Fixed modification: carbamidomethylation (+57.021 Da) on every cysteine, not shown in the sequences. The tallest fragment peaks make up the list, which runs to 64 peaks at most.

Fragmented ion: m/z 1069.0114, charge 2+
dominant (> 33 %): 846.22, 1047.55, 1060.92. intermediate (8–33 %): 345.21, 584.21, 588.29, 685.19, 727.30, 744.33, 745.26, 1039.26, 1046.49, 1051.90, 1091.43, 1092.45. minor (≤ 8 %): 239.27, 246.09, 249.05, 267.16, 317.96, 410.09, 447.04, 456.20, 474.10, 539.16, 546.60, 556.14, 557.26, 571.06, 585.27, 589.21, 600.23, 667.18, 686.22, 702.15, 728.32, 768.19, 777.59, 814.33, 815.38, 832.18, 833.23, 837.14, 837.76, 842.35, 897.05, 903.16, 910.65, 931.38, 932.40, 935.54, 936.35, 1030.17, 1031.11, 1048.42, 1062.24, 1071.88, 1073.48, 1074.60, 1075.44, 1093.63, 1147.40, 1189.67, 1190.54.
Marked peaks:
246.09 y2
345.21 y3
474.10 y4
588.29 y5
744.33 y6
1091.43 y9
846.22 y14^2+
584.21 b5
685.19 b6
931.38 b8
1046.49 b9
456.20 y4-H2O
842.35 y7-NH3
1073.48 y9-H2O
667.18 b6-H2O
814.33 b7-H2O
556.14 a5
727.30 y6-NH3 or y12^2+
1060.92 parent-NH3^2+
585.27 b5 13C
589.21 y5 13C
686.22 b6 13C
745.26 y6 13C
Suggested sequence: FGIEHTFVDMTDRNEVAR
Confidence: 0.99
Mods: none; Molecular formula: C92H141N27O30S; Mass error: +1.1 ppm; Bonds covered: 10 of 17; Taxon: Bacillus subtilis

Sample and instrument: The sample under study is from Bacillus subtilis subsp. subtilis NCIB 3610 = ATCC 6051 = DSM 10. Recorded for this sample: strain: NCIB 3610; material: pellicle biofilm cells; time: 28 h. The digesting enzyme was trypsin. The fragmentation method was HCD. Fragment tolerance: 0.5 m/z.